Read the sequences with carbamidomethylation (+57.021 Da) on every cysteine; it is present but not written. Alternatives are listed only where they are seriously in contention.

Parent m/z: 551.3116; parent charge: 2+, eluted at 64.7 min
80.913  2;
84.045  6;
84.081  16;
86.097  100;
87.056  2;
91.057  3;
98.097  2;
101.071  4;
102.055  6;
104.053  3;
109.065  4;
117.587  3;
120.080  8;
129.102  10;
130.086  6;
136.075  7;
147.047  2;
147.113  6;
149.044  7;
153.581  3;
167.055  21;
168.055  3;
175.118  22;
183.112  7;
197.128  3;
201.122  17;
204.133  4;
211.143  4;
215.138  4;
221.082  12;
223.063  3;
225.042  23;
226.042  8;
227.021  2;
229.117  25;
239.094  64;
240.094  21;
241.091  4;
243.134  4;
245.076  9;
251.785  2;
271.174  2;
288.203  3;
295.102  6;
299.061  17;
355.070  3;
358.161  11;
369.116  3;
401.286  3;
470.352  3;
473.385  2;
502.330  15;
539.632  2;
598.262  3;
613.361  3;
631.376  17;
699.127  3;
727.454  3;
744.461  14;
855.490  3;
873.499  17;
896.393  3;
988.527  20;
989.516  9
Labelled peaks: 175.12 [y1], 288.20 [y2], 401.29 [y3], 502.33 [y4], 631.38 [y5], 744.46 [y6], 873.50 [y7], 988.53 [y8], 229.12 [b2], 358.16 [b3], 271.17 [y2-NH3], 613.36 [y5-H2O], 855.49 [y7-H2O], 201.12 [a2], 197.13 [int. TL-H2O], 215.14 [int. TL], 243.13 [int. EL], 245.08 [int. DE], 84.05 [imm E-H2O], 86.10 [imm L/I], 102.06 [imm E]
Rank 1: IDELETLIR 99%
Precursor error: +0.8 ppm
Explained intensity: 49%
Cleavages seen: 8 of 8
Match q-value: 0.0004
Source protein: Putative Tn7-like transposition protein C (NITMOv2_0118, A0A0K2G6J0)
Species: Nitrospira moscoviensis
Neutral mass: 1100.609 Da

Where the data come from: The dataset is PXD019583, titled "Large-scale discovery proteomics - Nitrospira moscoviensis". The biological material was derived from Nitrospira moscoviensis. Recorded for this sample: run type: fraction series; strain: M-1; genome: NZ_CP011801.1; material: cells; medium: NOB mineral salts medium with nitrite; setting: membrane bioreactor, steady state; extract: soluble protein fraction, high pH reversed-phase fractionated; fraction: high pH fraction 3. The digesting enzyme was trypsin. Instrument = Q Exactive.